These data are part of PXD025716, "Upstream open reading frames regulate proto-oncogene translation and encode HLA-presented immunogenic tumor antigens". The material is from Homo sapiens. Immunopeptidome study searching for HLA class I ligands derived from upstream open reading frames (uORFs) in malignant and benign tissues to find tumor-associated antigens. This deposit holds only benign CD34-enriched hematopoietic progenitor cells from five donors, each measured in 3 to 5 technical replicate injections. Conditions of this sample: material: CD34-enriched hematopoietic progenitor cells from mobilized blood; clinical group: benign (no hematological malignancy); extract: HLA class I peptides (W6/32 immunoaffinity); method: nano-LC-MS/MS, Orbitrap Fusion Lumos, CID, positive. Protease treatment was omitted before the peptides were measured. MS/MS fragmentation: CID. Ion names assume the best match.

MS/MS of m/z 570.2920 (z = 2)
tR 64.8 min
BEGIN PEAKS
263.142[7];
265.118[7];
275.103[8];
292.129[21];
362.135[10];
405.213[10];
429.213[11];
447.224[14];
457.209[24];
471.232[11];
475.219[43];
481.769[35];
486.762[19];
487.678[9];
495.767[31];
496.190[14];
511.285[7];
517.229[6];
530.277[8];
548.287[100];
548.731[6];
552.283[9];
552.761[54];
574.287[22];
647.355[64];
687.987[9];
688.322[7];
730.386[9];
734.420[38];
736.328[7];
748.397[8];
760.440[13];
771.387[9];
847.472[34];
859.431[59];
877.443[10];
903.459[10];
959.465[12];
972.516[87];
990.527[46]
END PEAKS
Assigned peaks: {"263.14": "y2", "265.12": "a2", "275.10": "b2-H2O", "362.14": "b3-H2O", "475.22": "b4-H2O", "486.76": "b8-H2O^2", "495.77": "b8^2", "530.28": "y4-H2O", "548.29": "y4", "574.29": "b5-H2O", "647.36": "y5", "730.39": "b6-H2O", "748.40": "b6", "760.44": "y6", "847.47": "y7", "859.43": "b7-H2O", "877.44": "b7", "972.52": "b8-H2O", "990.53": "b8"}
Assignment: EYSLVRELM
ID confidence: very high, 99%
Modifications: none; Error: +0.2 ppm; Intensity explained: 64%; Source protein: Talin-1 (TLN1, Q9Y490); Position in protein: 126-134; Species: Homo sapiens; Measured neutral mass: 1138.569 Da